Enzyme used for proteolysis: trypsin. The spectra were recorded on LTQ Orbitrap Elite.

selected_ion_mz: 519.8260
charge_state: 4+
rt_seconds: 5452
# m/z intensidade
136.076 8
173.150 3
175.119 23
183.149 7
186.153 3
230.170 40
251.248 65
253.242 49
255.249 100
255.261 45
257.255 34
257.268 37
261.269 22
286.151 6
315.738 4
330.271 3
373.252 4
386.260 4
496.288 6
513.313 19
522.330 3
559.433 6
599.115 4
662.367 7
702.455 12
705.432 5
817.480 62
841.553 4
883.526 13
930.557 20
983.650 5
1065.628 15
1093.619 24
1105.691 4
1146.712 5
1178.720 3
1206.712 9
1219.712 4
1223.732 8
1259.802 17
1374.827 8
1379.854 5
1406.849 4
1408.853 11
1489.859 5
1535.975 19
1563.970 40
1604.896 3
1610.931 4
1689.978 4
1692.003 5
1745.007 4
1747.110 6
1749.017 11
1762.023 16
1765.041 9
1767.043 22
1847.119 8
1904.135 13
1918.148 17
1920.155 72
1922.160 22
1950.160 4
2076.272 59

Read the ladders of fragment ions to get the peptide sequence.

Precursor (4+) at m/z 519.8260: neutral mass 2075.275 Da.

The y-ion series, read from the C-terminus, with a start of 19.018 (water plus a proton):
y1 175.119: +156.101 = R
y 513.313: +338.194 = a gap that this step does not resolve
y 983.650: +470.337 = a gap that may be K(+229.16) + L/I (this step gives no order)
y 1146.712: +163.062 = Y
y 1259.802: +113.090 = L/I
y 1374.827: +115.025 = D
y 1489.859: +115.032 = D
From: last y ion; to: whole peptide (MH+); difference: 586.42 = K(+229.16) with the terminal +229.16

The b series is read from the N-terminus and starts from a proton (1.007):
b2 702.455: +701.448 = a gap that may be D + K(+229.16), after taking off the terminal +229.16 (this step gives no order)
b3 817.480: +115.025 = D
b4 930.557: +113.077 = L/I
b5 1093.619: +163.062 = Y
b6 1206.712: +113.093 = L/I
b7 1563.970: +357.258 = K(+229.16)

From these steps alone: (+229.16)-K(+229.16)DDLYLK(+229.16)[338.194 Da]R. I and L are not distinguished.

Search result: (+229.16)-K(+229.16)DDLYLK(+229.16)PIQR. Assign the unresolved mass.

PIQ accounts for the 338.194 gap (calc. 338.195).
Its calculated mass is 2075.271 Da, and the precursor gives 2075.275.

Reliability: 99%
Explained peaks:
m/z 175.12: y_1+
m/z 513.31: y_4+
m/z 983.65: y_6+
m/z 1146.71: y_7+
m/z 1259.80: y_8+
m/z 1374.83: y_9+
m/z 1489.86: y_10+
m/z 702.46: b_2+
m/z 817.48: b_3+
m/z 930.56: b_4+
m/z 1093.62: b_5+
m/z 1206.71: b_6+
m/z 1563.97: b_7+
m/z 286.15: y_2-NH3+
m/z 496.29: y_4-NH3+
m/z 559.43: a_1+
m/z 1065.63: a_5+
m/z 1178.72: a_6+
m/z 1535.98: a_7+
m/z 2076.27: p+
m/z 136.08: imm. Y
m/z 230.17: intact tag